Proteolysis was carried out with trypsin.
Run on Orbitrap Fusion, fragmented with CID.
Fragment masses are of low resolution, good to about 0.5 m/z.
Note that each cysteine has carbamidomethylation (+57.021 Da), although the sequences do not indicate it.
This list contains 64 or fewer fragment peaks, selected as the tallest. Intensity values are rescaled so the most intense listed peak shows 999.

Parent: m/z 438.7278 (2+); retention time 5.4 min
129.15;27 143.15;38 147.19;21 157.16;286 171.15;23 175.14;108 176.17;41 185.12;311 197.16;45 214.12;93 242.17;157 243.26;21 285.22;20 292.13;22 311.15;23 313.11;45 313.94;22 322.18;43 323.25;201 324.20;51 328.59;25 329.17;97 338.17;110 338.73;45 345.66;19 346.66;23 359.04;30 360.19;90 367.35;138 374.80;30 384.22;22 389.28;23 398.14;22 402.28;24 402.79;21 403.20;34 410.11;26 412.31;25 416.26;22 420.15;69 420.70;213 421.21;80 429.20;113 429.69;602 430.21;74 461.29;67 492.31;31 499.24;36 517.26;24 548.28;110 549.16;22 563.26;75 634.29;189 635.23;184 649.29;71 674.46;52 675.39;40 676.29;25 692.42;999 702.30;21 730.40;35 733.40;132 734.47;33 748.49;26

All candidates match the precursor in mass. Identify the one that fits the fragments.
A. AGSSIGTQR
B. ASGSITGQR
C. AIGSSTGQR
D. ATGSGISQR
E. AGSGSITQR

C, AIGSSTGQR. Tally of matched b and y ions: 8 for A, 7 for B, 14 for C, 4 for D and 8 for E.

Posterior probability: 0.99
Peak labels: y7 at 692.42 | precursor-H2O^2 at 429.69 | b2 at 185.12 | a2 at 157.16 | b3 at 242.17 | y5 at 548.28 | y1 at 175.14 | b4 at 329.17 | a3 at 214.12 | y3 at 360.19 | y4 at 461.29 | b6-H2O at 499.24 | b6 at 517.26 | b4-H2O at 311.15 | y5 isotope at 549.16 | b5 at 416.26 | b5-H2O at 398.14 | b8 at 702.30